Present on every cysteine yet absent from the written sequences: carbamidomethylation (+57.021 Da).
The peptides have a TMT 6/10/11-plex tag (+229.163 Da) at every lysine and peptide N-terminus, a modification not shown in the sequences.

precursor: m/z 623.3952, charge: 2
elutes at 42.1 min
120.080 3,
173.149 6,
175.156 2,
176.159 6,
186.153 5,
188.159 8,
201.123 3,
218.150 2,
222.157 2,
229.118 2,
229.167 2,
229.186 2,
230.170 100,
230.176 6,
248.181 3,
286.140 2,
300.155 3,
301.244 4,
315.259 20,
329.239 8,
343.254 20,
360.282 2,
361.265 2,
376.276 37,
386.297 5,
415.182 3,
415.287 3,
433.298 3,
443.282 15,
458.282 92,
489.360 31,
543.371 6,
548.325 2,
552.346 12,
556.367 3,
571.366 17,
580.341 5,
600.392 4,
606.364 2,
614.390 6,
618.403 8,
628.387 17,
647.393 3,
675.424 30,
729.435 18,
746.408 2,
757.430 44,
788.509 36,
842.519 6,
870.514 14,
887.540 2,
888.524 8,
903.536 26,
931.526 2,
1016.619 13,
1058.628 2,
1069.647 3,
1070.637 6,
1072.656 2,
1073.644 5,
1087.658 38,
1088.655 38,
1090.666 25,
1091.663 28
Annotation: 376.276 (y(1) +K); 489.360 (y(2) +L); 618.403 (y(3) +E); 675.424 (y(4) +G); 788.509 (y(5) +L); 903.536 (y(6) +D); 343.254 (b(1) +L); 458.282 (b(2) +D); 571.366 (b(3) +L); 628.387 (b(4) +G); 757.430 (b(5) +E); 870.514 (b(6) +L); 600.392 (y(3)-H2O); 315.259 (a(1)); 543.371 (a(3)); 729.435 (a(5)); 842.519 (a(6)); 614.390 (p-H2O^2+); 201.123 (internal DL-CO); 229.118 (internal DL); 286.140 (internal DLG); 300.155 (internal LGE); 415.182 (internal DLGE); 230.170 (tag ion)
Match: LDLGELK 80%; or LDIGEIK 20%

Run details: The sample is from Rattus norvegicus. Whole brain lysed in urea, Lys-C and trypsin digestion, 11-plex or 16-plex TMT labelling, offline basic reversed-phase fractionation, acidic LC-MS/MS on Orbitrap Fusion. Sample conditions: material: whole brain. Proteolytic enzyme: trypsin. Instrument: Orbitrap Fusion; fragmentation: HCD.